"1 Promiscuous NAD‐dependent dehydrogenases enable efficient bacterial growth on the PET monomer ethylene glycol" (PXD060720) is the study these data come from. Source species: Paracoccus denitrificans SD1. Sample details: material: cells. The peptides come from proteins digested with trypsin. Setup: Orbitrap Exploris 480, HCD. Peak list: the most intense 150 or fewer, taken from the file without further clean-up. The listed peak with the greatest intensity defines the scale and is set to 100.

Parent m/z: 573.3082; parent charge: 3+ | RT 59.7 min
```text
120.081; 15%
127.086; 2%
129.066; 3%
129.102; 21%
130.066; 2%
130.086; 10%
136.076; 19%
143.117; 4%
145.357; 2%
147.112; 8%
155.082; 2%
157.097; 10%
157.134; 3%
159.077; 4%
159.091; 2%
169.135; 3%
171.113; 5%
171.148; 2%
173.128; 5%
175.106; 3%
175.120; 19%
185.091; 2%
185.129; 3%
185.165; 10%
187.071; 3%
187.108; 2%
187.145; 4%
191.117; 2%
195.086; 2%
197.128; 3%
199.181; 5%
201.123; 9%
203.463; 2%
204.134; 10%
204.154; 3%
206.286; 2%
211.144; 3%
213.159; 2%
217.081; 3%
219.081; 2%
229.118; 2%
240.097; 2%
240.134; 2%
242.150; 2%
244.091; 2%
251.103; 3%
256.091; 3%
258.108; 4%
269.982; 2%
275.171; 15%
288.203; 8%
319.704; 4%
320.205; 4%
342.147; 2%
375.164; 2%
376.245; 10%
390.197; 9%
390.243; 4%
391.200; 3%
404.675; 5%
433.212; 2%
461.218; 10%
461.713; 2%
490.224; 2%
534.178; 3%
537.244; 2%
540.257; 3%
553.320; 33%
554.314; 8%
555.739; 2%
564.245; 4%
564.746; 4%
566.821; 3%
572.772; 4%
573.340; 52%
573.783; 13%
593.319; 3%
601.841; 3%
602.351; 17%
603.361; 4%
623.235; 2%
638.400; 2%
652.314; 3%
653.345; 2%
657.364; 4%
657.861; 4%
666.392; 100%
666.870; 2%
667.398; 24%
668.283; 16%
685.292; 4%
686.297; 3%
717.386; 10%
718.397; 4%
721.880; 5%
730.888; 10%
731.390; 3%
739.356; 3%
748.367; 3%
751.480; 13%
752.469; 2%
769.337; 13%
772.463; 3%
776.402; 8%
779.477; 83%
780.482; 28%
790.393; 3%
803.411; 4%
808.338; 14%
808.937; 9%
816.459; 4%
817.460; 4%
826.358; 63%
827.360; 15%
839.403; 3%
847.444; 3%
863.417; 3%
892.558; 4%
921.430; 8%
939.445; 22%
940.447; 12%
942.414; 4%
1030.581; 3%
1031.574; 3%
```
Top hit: ALRPDLIIGTDYDAGK
Est. probability: 99%
Monoisotopic mass: 1716.9046 Da
Explained intensity: 57%
Bonds covered: 10 of 15
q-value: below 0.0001
Source protein: Periplasmic binding protein (Pden_3010, A1B6E9)
Location: 107-122
Residues the ladder does not order: A1-L2, R3-L6, D11-Y12
Explained peaks:
129.066  int AG
129.102  y(1)-H2O+
130.086  y(1)-NH3+
136.076  immonium Y
143.117  int IG-CO
147.112  y(1)+
157.134  a(2)+
159.077  int GT
171.113  int IG
185.129  b(2)+
187.071  int DA
187.108  y(2)-NH3+
201.123  int DL-CO
204.134  y(2)+
217.081  int TD
229.118  int DL
244.091  int DAG
275.171  y(3)+
390.197  y(4)+
390.243  b(7)++
391.200  y(4)+ 13C
404.675  y(8)-H2O++
461.218  y(9)-H2O++
461.713  y(9)-NH3++
638.400  a(6)+
666.392  b(6)+
667.398  b(6)+ 13C
668.283  y(6)+
751.480  a(7)+
769.337  y(7)+
779.477  b(7)+
780.482  b(7)+ 13C
808.338  y(8)-H2O+
826.358  y(8)+
827.360  y(8)+ 13C
892.558  b(8)+
921.430  y(9)-H2O+
939.445  y(9)+
940.447  y(9)+ 13C